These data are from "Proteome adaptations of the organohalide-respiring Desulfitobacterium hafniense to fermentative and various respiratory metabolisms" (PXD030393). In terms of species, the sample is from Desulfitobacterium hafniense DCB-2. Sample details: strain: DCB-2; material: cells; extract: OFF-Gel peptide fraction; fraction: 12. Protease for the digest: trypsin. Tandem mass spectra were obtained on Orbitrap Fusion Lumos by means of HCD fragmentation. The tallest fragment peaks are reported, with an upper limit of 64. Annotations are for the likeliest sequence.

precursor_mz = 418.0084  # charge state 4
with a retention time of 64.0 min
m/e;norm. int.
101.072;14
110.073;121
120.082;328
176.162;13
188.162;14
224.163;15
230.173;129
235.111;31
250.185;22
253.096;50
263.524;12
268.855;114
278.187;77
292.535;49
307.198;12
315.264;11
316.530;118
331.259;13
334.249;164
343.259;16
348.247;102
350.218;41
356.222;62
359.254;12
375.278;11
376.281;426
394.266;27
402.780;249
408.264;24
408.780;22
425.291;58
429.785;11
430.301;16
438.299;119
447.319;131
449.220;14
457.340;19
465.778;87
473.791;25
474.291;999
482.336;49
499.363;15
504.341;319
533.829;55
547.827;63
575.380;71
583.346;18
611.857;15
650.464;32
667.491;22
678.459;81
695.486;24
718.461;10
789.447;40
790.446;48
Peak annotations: y1 at 376.281 | y2 at 447.319 | y2(2+) at 224.163 | y3 at 504.341 | y4 at 575.380 | b1 at 343.259 | b2 at 499.363 | b2(2+) at 250.185 | b4 at 695.486 | b4(2+) at 348.247 | b5(3+) at 278.187 | b6(2+) at 474.291 | b6(3+) at 316.530 | b7(2+) at 547.827 | b8(2+) at 583.346 | b9(2+) at 611.857 | y1-NH3 at 359.254 | b2-NH3 at 482.336 | b4-NH3 at 678.459 | b5-NH3(2+) at 408.264 | b6-NH3(2+) at 465.778 | a1 at 315.264 | a4 at 667.491 | internal HD at 253.096 | internal PVHD at 449.220 | Imm-H at 110.073 | Imm-F at 120.082 | tag ion at 230.173
Top candidate: [TMT6plex]-LRPVHDFAGAK[TMT6plex]
Match confidence: 0.99
Alternative assignments: none close
Mods: a TMT 6/10/11-plex tag on the N-terminus and a TMT 6/10/11-plex tag on K11
Formula: C71[13C]8H127N19[15N]2O18
Monoisotopic mass: 1667.9877 Da
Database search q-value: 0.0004
Source protein: 3-chloro-4-hydroxyphenylacetate reductive dehalogenase (cprA, P81594)
Location: 59-69
Species: Desulfitobacterium hafniense